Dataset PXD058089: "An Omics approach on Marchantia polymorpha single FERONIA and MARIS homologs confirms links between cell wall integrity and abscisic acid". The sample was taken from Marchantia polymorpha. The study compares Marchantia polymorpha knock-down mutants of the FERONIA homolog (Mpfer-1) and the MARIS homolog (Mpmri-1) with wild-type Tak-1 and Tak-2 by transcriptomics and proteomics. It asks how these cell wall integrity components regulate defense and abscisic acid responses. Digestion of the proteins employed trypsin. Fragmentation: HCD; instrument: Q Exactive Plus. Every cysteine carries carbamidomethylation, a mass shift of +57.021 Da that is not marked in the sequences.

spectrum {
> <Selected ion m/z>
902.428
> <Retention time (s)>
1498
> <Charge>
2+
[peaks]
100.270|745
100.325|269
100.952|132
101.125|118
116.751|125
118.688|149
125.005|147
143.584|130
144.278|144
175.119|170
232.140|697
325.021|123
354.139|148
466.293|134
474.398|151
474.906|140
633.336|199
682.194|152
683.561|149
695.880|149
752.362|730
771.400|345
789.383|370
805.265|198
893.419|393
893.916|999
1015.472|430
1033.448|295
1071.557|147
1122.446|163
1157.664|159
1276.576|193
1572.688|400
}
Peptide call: RELEKDEDSLNQDGR
Confidence: 0.90
Modified residues: none
Calculated monoisotopic mass: 1802.8395 Da
From protein: NECAP PHear domain-containing protein (AXG93_4225s1270, A0A176WTF1)
Taxon: Marchantia polymorpha
Assigned peaks:
175.119 → y1
232.140 → y2
789.383 → y7
1033.448 → y9
1276.576 → y11
771.400 → b6
1015.472 → b8
893.419 → p-H2O++
893.916 → p-NH3++